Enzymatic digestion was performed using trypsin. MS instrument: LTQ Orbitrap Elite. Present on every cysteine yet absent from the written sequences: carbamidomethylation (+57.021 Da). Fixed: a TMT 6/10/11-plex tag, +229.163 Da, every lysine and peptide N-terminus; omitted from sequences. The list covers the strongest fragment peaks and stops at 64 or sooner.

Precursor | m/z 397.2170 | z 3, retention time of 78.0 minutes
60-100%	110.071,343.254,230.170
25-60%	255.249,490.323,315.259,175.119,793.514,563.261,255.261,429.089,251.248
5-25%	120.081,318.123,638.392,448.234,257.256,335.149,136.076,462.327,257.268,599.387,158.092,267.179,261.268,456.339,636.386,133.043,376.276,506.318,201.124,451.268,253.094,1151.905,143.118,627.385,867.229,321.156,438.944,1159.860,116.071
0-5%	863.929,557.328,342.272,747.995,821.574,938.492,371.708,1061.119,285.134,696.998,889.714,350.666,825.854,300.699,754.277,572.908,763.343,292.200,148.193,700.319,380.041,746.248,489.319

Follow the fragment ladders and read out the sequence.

Neutral mass 1188.629 Da (precursor m/z 397.2170, 3+).

Reading from the C-terminal end, the y series starts at water plus a proton (19.018):
y1 175.119: +156.101 = R
y2 335.149: +160.030 = C(+57.02)
y3 448.234: +113.085 = L/I
y4 563.261: +115.027 = D
y5 700.319: +137.058 = H
Going from the last y ion to the whole peptide (MH+): 489.32 = tentatively F + L/I, after taking off the terminal +229.16, order unknown

b fragments, read from the N-terminus, starting with one proton (1.007):
b1 343.254: +342.247 = L/I with the terminal +229.16
b2 490.323: +147.069 = F
b3 627.385: +137.062 = H

The spectrum matches IFHDICR, whose calculated mass is 1188.628 Da. Caveat: nothing in these steps tells L from I.

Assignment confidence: 99%
Peak labels:
immonium H 110.071
immonium F 120.081
immonium C(cam) 133.043
y1-NH3 158.092
y1 175.119
whole tag 230.170
internal-HD 253.094
internal-FH 285.134
a1 315.259
y2-NH3 318.123
y2 335.149
b1 343.254
y5++ 350.666
b4++ 371.708
y3 448.234
a2 462.327
b2 490.323
y4 563.261
a3 599.387
b3 627.385
y5 700.319